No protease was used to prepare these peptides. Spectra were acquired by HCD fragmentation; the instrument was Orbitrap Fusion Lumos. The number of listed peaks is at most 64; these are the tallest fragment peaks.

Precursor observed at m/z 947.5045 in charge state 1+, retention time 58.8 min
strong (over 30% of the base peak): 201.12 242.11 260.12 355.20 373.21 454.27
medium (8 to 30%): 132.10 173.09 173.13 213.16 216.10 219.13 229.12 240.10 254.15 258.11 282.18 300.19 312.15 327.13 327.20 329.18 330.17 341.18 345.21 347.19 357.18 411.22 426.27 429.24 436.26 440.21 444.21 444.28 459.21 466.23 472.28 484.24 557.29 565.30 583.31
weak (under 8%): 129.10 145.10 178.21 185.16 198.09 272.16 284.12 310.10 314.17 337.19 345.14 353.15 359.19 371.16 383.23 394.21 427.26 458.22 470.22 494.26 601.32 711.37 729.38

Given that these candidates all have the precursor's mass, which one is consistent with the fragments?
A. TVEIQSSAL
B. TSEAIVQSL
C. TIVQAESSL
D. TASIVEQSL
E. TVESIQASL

Best fit: D
Count the b and y ions that match: 3 for A, 5 for B, 3 for C, 9 for D and 5 for E.

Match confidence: high, 99%
Fragment matches: b(4)-H2O (355.20); b(4) (373.21); b(3) (260.12); b(5)-H2O (454.27); y(2)-H2O (201.12); a(4) (345.21); b(5) (472.28); b(2) (173.09); y(2) (219.13); internal VEQ (357.18); y(3)-H2O (329.18); b(6)-H2O (583.31); a(5) (444.28); internal EQS-H2O (327.13); internal ASI-H2O (254.15); y(3) (347.19); internal SIV (300.19); internal VEQS (444.21); y(1) (132.10); y(4)-NH3 (459.21); internal SIVE (429.24); internal SIV-H2O (282.18); y(5)-H2O (557.29); b(6) (601.32); internal EQS (345.14); a(2) (145.10); b(7)-H2O (711.37); y(4)-H2O (458.22); b(7) (729.38); internal ASI (272.16)